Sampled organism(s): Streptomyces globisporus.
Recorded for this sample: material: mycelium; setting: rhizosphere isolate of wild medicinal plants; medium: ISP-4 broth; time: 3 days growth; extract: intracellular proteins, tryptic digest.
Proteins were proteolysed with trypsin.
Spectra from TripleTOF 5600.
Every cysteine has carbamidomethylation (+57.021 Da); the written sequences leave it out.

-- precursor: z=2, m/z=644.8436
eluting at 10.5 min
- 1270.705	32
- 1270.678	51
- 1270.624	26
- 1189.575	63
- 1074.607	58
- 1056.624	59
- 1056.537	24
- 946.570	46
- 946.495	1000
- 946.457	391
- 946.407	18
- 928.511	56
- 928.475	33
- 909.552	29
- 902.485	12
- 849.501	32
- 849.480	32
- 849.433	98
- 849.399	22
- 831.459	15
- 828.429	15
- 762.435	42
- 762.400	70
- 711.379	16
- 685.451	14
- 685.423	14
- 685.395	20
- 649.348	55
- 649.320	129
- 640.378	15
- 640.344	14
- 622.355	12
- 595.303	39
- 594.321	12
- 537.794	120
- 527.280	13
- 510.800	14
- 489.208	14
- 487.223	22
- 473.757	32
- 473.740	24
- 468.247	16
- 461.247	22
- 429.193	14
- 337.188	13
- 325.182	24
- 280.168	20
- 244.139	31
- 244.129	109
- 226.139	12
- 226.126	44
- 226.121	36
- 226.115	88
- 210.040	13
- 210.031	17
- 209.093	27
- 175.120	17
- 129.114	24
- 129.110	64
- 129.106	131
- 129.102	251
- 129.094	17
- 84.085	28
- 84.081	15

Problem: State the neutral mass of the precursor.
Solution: Evaluating 2 × (m/z − 1.00728) gives 1287.673 Da.

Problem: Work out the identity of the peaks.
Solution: y1 175.120, y4 461.247, y6 649.320, y7 762.400, y8 849.433, y9 946.495, y9^2+ 473.757, y10 1074.607, y10^2+ 537.794, y11^2+ 595.303, b5 527.280, b6 640.378, y9-18 928.475, b3-18 325.182, b6-18 622.355, int. DK 244.129, K-17 immonium 84.081, R immonium 129.114

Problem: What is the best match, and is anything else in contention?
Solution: VDKPSISTGQTR
Probability: 0.99

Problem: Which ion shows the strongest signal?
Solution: You are looking at y9 at m/z 946.495, which corresponds to the last 9 residues (PSISTGQTR), charge 1+.

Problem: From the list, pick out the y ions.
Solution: y1, y4, y6, y7, y8, y9, y10 and y11.

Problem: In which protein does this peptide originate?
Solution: Serine protease (Putative secreted protein) (SGL43_01589, A0ABM9GSZ0), residues 939 to 950 (not unique: other genes encoding it, 1).